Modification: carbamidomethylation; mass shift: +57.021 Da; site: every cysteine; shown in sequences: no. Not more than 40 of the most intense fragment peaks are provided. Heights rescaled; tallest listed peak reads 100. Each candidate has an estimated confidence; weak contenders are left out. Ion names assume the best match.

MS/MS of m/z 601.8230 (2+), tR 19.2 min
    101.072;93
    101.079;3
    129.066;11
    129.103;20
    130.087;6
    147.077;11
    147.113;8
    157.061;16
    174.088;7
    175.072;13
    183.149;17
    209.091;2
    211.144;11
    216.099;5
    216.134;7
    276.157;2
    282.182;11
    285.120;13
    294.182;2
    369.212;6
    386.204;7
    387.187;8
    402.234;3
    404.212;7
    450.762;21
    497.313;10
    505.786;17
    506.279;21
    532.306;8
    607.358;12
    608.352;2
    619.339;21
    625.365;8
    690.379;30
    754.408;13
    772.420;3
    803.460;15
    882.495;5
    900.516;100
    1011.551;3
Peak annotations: 147.113: y1 | 276.157: y2 | 404.212: y3 | 532.306: y4 | 619.339: y5 | 690.379: y6 | 803.460: y7 | 402.234: y7(2+) | 900.516: y8 | 450.762: y8(2+) | 175.072: b2 | 129.103: y1-18 | 130.087: y1-17 | 386.204: y3-18 | 387.187: y3-17 | 1011.551: y9-17 | 505.786: y9-18(2+) | 506.279: y9-17(2+) | 157.061: b2-18 | 285.120: b3-18 | 147.077: a2 | 183.149: int. PL-28 | 211.144: int. PL | 216.099: int. SQ | 216.134: int. SK | 282.182: int. PLA | 369.212: int. PLAS | 625.365: int. PLASKQ | 101.072: immonium Q
Best match: SSQPLASKQEK, firm, 99%
Mods: none
Monoisotopic mass: 1201.6303 Da
Precursor mass error: +1.0 ppm
Intensity explained: 88%
Bonds covered: 9 of 10
Source protein: High mobility group protein HMG-I/HMG-Y (HMGA1, P17096)
Neutral mass: 1201.631 Da
Residues the ladder does not order: none

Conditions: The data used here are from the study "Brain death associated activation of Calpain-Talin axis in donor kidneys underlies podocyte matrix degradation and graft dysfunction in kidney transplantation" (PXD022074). The material is from Homo sapiens. Recorded for this sample: run type: fraction series; material: kidney cortex biopsy, pooled; fraction: gel slice 22. Digestion of the proteins employed trypsin. Source instrument: Q Exactive HF.